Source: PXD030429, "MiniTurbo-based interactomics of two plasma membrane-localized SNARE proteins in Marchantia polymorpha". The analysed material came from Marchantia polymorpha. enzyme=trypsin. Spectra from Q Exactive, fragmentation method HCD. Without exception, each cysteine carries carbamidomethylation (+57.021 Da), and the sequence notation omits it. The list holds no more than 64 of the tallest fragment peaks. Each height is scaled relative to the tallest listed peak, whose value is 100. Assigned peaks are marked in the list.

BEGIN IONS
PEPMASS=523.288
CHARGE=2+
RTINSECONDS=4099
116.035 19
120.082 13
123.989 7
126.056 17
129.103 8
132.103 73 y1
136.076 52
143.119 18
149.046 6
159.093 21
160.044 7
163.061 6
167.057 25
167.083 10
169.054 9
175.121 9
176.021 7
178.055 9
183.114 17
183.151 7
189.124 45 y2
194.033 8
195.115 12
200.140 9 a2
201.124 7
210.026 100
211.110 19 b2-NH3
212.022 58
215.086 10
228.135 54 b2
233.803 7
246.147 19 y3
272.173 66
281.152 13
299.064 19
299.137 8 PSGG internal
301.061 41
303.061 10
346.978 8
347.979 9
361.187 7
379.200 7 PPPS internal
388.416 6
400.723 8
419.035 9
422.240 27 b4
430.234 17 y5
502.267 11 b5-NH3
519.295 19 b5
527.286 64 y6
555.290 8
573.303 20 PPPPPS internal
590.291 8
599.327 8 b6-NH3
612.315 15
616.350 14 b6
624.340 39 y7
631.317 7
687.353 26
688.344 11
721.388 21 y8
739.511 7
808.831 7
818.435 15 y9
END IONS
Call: LNPPPPPSGGL
P(correct): 99%
Also possible: none in contention
Molecular formula: C48H76N12O14
Monoisotopic mass: 1044.5604 Da
Share of listed intensity explained: 39%
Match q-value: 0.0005
Source protein: Uncharacterized protein (AXG93_2294s1090, A0A176WFB3)
Location: 85-95
Protein's organism: Marchantia polymorpha
Observed mass: 1044.561 Da
Peptide ends: one end was not made by the enzyme